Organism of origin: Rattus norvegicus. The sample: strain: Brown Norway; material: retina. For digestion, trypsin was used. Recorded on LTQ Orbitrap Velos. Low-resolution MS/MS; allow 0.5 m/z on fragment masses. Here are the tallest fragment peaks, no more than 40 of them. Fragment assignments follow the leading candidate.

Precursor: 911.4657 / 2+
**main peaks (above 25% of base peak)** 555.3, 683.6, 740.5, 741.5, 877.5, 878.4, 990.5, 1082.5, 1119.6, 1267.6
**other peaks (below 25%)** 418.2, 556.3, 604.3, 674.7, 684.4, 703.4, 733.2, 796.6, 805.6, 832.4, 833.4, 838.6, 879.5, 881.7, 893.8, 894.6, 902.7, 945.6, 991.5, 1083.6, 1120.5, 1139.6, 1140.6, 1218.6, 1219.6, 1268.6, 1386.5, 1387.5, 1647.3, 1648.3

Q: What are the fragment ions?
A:
y(3) +NER	418.2
y(4) +H	555.3
y(6) +GK	740.5
y(7) +H	877.5
y(8) +I	990.5
y(9) +E	1119.6
y(10) +V	1218.6
y(13)(2+) +EDF	805.6
b(5)	604.3
b(6) +V	703.4
b(7) +E	832.4
b(8) +I	945.6
b(9) +H	1082.5
b(10) +G	1139.6
b(11) +K	1267.6
y(11)-H2O(2+)	674.7
y(13)-H2O(2+)	796.6
y(11)(2+) or y(5)	683.6
precursor-H2O(2+)	902.7
y(4) isotope	556.3
y(6) isotope	741.5
b(7) isotope	833.4
y(7) isotope	878.4
y(8) isotope	991.5
b(9) isotope	1083.6
y(9) isotope	1120.5
b(10) isotope	1140.6
y(10) isotope	1219.6
b(11) isotope	1268.6

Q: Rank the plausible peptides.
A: VLEDFVEIHGKHNER (confidence 99%)

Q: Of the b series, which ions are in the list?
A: b5, b6, b7, b8, b9, b10 and b11.

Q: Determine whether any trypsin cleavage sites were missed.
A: The chain stayed uncut after K11, which makes 1.

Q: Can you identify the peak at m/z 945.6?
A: m/z 945.6 corresponds to b(8), i.e. the first 8 residues (VLEDFVEI), charge 1+.